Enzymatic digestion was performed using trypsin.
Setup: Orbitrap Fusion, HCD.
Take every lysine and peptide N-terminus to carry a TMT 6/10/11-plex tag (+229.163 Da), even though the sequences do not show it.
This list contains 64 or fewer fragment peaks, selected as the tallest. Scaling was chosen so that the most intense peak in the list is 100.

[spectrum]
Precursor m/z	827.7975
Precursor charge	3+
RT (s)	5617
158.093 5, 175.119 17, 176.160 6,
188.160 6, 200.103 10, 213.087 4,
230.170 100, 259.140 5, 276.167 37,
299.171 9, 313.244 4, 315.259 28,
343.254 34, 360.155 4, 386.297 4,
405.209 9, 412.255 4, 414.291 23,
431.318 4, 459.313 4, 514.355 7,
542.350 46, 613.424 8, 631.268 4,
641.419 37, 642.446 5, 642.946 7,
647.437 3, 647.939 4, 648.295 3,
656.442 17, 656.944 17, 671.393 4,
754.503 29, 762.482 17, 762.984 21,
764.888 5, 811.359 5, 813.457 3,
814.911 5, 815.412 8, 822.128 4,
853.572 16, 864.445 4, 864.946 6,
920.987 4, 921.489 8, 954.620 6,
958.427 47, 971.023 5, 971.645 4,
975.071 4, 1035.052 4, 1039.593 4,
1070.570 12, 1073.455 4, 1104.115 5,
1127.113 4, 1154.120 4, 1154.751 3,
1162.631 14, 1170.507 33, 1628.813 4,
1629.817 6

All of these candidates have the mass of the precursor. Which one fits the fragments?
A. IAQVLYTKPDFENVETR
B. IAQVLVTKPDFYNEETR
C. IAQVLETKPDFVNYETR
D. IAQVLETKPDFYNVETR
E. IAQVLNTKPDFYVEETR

Answer: B (IAQVLVTKPDFYNEETR). b and y ions that find a matching peak: 11 for A, 21 for B, 11 for C, 11 for D and 11 for E.

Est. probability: 0.99
Marked peaks: [(175.12, "y1"), (276.17, "y2"), (405.21, "y3"), (648.30, "y5"), (811.36, "y6"), (958.43, "y7"), (1073.46, "y8"), (1170.51, "y9"), (1628.81, "y11"), (814.91, "y11(2+)"), (864.45, "y12(2+)"), (920.99, "y13(2+)"), (343.25, "b1"), (414.29, "b2"), (542.35, "b3"), (641.42, "b4"), (754.50, "b5"), (853.57, "b6"), (954.62, "b7"), (656.44, "b8(2+)"), (762.48, "b10(2+)"), (158.09, "y1-NH3"), (259.14, "y2-NH3"), (631.27, "y5-NH3"), (647.44, "b8-H2O(2+)"), (315.26, "a1"), (386.30, "a2"), (514.36, "a3"), (613.42, "a4"), (822.13, "prec-NH3(3+)"), (200.10, "int(AQ)"), (213.09, "int(PD)"), (299.17, "int(AQV)"), (360.16, "int(PDF)"), (412.26, "int(AQVL)"), (431.32, "int(TK-CO)"), (459.31, "int(TK)"), (671.39, "int(TKPD)"), (230.17, "cleaved tag"), (647.94, "b8-H2O(2+) iso1"), (656.94, "b8(2+) iso1"), (762.98, "b10(2+) iso1"), (815.41, "y11(2+) iso1"), (864.95, "y12(2+) iso1"), (921.49, "y13(2+) iso1"), (1629.82, "y11 iso1")]